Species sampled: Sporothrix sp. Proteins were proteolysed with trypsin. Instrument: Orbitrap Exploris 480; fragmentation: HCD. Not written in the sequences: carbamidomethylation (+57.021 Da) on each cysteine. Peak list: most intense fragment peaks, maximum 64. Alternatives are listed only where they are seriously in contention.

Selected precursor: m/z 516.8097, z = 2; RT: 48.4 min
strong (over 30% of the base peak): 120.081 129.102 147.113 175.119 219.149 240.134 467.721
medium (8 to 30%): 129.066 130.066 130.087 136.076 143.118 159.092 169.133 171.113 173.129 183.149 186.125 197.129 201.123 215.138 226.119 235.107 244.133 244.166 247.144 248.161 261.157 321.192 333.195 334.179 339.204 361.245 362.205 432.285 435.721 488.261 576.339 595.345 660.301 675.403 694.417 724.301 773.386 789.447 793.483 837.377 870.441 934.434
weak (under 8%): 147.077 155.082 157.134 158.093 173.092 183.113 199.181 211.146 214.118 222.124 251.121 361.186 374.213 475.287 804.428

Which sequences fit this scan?
[Gln->pyro-Glu]-QKVVYALTK (0.99)

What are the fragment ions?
{"y1-H2O": 129.102, "y1-NH3": 130.087, "imm Y": 136.076, "y1": 147.113, "b2-H2O": 222.124, "b2": 240.134, "y2": 248.161, "b3-H2O": 321.192, "internal-VYA": 334.179, "b3": 339.204, "y3": 361.245, "internal-VVY": 362.205, "y4": 432.285, "y5": 595.345, "y6": 694.417, "y7": 793.483}